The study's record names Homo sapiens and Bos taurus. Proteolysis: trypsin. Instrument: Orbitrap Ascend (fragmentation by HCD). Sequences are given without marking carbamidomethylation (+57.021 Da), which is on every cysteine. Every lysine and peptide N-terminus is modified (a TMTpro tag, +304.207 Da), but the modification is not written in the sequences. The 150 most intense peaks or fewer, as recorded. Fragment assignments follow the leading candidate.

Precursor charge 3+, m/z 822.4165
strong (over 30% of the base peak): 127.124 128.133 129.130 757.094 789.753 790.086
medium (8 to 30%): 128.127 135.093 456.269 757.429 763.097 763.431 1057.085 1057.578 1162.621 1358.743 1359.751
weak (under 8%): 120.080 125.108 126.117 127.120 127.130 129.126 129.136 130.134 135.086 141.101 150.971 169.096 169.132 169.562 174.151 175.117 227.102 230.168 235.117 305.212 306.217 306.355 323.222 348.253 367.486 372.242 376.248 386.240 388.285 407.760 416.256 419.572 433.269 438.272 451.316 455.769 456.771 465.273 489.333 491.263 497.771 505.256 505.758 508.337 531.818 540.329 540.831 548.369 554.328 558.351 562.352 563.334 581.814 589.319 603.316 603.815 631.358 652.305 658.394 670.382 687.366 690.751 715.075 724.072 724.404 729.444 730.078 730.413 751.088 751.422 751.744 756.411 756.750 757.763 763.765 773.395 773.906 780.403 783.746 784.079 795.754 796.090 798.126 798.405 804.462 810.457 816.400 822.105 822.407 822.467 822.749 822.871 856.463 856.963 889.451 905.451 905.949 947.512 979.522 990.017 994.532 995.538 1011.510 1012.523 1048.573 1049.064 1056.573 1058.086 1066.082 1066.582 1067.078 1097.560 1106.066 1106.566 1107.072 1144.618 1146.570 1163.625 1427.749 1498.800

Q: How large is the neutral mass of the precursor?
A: 2464.228 Da, obtained as 3 × (m/z − 1.00728).

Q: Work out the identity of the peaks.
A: y1 +R = 175.117 | y4 +AAV = 416.256 | y8 = 810.457 | y10 +PS = 994.532 | y10++ = 497.771 | y12 +PA = 1162.621 | y12++ = 581.814 | y13++ +V = 631.358 | y14 +P = 1358.743 | y18++ = 905.451 | b1 +A = 376.248 | b2 +L = 489.333 | b9++ = 652.305 | y12-H2O = 1144.618 | y15-H3PO4 = 1427.749 | y16-H3PO4 = 1498.800 | y18-H3PO4++ = 856.463 | b3-H3PO4 = 558.351 | b5-H3PO4++ = 386.240 | b7-H3PO4++ = 505.256 | b9-H3PO4++ = 603.316 | b11-H3PO4++ = 687.366 | a1 = 348.253 | prec-H3PO4+++ = 789.753 | prec-H2O+++ = 816.400 | prec+++ = 822.407 | int PA-CO = 141.101 | int PA = 169.096 | cleaved tag = 305.212 | tag reporter = 126.117 | tag reporter = 127.120 | tag reporter = 127.124 | tag reporter = 127.130 | tag reporter = 128.127 | tag reporter = 128.133 | tag reporter = 129.126 | tag reporter = 129.130 | tag reporter = 129.136 | tag reporter = 130.134 | cleaved tag 13C = 306.217 | b7-H3PO4++ 13C = 505.758 | b9-H3PO4++ 13C = 603.815 | prec-H3PO4+++ 13C = 790.086 | y18-H3PO4++ 13C = 856.963 | y18++ 13C = 905.949 | y10 13C = 995.538 | y12 13C = 1163.625 | y14 13C = 1359.751

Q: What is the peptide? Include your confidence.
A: ALS(ph)GRAS(ph)PVPAPSSGLHAAVR
Certainty: very strong
Lower-ranked matches: none in contention